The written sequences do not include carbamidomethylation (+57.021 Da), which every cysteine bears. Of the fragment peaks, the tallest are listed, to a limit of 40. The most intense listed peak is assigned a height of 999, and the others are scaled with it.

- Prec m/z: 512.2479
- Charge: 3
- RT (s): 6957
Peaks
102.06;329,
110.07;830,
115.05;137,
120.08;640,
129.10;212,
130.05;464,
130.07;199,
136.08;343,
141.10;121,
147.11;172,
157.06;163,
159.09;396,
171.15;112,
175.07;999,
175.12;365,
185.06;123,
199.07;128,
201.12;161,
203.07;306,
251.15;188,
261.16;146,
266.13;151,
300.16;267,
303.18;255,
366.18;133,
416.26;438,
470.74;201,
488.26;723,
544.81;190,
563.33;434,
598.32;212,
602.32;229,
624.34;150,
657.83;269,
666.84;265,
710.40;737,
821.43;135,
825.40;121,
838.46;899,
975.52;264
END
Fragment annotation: 175.12 is y1 +R, 303.18 is y2 +Q, 416.26 is y3 +L, 563.33 is y4 +F, 710.40 is y5 +F, 838.46 is y6 +Q, 975.52 is y7 +H, 488.26 is y7^2+, 544.81 is y8^2+ +I, 602.32 is y9^2+ +D, 666.84 is y10^2+ +E, 203.07 is b2 +DS, 821.43 is y6-NH3, 657.83 is y10-H2O^2+, 185.06 is b2-H2O, 175.07 is a2, 251.15 is internal-IH, 266.13 is internal-HQ, 366.18 is internal-DIH, 102.06 is Imm-E, 110.07 is Imm-H, 120.08 is Imm-F
Interpretation: DSEDIHQFFLQR (99%)
PTMs: none | Molecular formula: C68H99N19O22 | Calculated monoisotopic mass: 1533.7212 Da | Mass error: +0.4 ppm | Explained intensity: 71% | Bond coverage: 10 of 11 | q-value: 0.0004 | From protein: Aminopeptidase (NPEPPS, A0A8V0ZZ05) | Position in protein: 857-868 | Residues the ladder does not order: D1-S2

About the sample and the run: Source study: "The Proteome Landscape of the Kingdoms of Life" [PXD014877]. Conditions of this sample: organism: Gallus gallus; fraction: high-pH fraction 7. The proteins were cleaved with trypsin. Spectra from Q Exactive, fragmentation method HCD.